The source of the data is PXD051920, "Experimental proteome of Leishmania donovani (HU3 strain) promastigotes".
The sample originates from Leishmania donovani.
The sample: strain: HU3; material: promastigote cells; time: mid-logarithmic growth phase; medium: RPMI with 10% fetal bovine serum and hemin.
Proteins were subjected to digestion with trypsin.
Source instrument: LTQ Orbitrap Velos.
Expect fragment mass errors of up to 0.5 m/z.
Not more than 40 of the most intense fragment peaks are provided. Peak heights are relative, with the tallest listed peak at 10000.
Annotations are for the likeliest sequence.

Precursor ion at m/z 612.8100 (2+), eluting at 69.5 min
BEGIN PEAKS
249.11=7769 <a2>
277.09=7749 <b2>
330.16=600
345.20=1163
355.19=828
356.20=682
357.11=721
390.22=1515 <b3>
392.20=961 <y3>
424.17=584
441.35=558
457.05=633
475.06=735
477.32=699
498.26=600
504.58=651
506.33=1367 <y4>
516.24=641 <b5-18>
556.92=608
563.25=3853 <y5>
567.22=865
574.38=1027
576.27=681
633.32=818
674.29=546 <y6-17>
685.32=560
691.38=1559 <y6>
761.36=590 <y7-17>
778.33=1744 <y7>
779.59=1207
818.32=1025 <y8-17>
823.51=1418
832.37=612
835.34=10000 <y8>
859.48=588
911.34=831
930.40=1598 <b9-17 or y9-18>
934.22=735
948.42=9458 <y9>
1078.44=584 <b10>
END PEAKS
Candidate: YLLGSQGNNMK, confident
Elemental formula: C52H85N15O17S
Theoretical neutral mass: 1223.5969 Da
Precursor mass error: +7.0 ppm
Matched intensity: 73%
Protein's organism: Leishmania donovani
Order not fixed by the main ion series: Y1-L2, N9-M10